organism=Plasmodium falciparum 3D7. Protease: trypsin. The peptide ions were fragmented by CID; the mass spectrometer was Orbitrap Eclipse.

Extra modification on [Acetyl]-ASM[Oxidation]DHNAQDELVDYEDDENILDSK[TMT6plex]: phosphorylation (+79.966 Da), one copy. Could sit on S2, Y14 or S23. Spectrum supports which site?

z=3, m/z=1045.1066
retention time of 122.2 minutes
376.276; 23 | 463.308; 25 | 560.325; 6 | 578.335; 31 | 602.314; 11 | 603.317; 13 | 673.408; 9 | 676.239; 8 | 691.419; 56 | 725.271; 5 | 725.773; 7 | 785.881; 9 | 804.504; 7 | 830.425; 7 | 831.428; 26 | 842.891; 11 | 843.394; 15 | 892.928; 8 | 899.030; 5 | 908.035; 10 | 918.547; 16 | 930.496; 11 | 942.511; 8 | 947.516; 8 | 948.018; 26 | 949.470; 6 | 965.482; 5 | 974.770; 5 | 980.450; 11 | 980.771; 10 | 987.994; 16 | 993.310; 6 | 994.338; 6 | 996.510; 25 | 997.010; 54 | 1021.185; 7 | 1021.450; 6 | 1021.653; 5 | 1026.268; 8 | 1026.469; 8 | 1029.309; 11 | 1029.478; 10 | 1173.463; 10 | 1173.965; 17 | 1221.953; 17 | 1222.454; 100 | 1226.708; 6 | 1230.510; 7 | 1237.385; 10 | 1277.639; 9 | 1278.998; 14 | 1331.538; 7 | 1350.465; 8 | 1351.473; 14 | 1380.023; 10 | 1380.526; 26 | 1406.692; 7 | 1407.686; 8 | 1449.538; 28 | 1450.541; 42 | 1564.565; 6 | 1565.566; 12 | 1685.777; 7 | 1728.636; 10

The answer is S2, corresponding to [Acetyl]-AS[Phospho]M[Oxidation]DHNAQDELVDYEDDENILDSK[TMT6plex]. y12++ at 842.891, b10 at 1237.385 and b12 at 1449.538 can be matched with the modification on S2, but not with it on Y14. The site that agrees with y3 at 578.335, y4 at 691.419 and b12 at 1449.538 is S2 and not S23.

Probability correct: 0.99
Annotated peaks:
- y1, 376.276
- y2, 463.308
- y3-H2O, 560.325
- y3, 578.335
- y4-H2O, 673.408
- y4, 691.419
- b12++, 725.271
- b12++ 13C, 725.773
- y5, 804.504
- y12++, 842.891
- y12++ 13C, 843.394
- y6, 918.547
- b8, 993.310
- b20++, 1221.953
- b10, 1237.385
- y9, 1277.639
- b11, 1350.465
- y10, 1406.692
- y10 13C, 1407.686
- b12, 1449.538
- b12 13C, 1450.541
- b13, 1564.565